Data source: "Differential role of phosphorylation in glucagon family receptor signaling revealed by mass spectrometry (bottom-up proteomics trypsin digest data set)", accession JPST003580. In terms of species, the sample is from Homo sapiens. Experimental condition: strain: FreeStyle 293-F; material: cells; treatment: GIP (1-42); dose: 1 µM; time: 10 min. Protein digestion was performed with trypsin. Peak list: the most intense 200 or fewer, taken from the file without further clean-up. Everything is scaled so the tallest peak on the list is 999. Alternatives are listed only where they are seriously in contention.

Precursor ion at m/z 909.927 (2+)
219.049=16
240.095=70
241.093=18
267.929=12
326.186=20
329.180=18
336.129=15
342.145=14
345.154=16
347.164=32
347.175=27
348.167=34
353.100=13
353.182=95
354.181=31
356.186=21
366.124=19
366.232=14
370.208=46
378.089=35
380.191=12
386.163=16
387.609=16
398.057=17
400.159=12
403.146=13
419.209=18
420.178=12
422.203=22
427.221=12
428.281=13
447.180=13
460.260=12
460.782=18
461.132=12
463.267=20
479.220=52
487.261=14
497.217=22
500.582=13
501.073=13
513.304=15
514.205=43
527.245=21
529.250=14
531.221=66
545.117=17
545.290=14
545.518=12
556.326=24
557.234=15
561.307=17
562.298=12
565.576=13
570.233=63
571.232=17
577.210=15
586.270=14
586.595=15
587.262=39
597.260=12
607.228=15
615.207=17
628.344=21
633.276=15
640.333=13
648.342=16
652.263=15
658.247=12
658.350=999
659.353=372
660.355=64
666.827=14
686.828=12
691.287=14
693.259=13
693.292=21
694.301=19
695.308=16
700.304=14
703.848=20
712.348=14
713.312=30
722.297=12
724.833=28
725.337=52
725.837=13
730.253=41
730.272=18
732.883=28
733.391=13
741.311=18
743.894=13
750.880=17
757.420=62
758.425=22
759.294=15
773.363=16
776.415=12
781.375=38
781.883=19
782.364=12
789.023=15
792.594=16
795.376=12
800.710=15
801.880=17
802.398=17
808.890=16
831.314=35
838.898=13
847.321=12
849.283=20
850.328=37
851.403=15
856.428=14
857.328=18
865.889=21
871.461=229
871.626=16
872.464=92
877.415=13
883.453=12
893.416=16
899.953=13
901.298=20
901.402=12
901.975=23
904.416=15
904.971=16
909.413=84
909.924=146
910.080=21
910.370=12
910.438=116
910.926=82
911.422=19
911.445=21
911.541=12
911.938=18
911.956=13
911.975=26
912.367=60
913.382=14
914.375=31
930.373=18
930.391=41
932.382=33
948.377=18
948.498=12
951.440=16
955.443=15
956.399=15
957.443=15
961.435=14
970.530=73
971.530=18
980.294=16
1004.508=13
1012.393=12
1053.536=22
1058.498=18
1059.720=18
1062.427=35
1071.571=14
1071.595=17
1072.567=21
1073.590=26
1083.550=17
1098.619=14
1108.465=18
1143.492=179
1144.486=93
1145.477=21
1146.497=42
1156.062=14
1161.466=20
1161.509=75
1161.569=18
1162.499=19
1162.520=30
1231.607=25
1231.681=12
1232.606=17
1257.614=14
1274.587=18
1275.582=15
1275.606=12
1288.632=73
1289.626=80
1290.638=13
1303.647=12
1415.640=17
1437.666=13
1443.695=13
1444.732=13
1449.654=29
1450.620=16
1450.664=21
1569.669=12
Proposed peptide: (+57.02)-EALC(+57.02)GC(+57.02)TVNVPTLDGR - low / E(+57.02)ALC(+57.02)GC(+57.02)TVNVPTLDGR - very low
Same sequence; the site is what is uncertain.
Precursor neutral mass: 1817.839 Da
Matched peaks, assuming the first: 658.350 y6+; 659.353 y6+ 13C; 871.461 y8+; 1143.492 b10-H2O+; 909.924 p++; 353.182 b3-H2O+; 1144.486 b10-H2O+ 13C; 872.464 y8+ 13C; 1289.626 y12+ 13C; 1161.509 b10+; 1288.632 y12+; 970.530 y9+; 240.095 b2-H2O+; 531.221 b4+; 660.355 y6+ 13C2; 570.233 b5-H2O+; 757.420 y7+; 781.375 y14++; 378.089 int(C(+57.02)GC(+57.02)); 831.314 b7-H2O+; 1062.427 b9+; 347.164 y3+; 1162.520 b10+ 13C; 724.833 y13++; 1231.607 y11+; 758.425 y7+ 13C; 781.883 y14++ 13C; 971.530 y9+ 13C; 730.272 b6-H2O+; 930.373 b8-H2O+; 948.377 b8+; 571.232 b5-H2O+ 13C; 1232.606 y11+ 13C; 561.307 y5+; 1071.571 y10+; 640.333 y6-H2O+; 1290.638 y12+ 13C2; 427.221 int(PTLD); 901.402 p-NH3++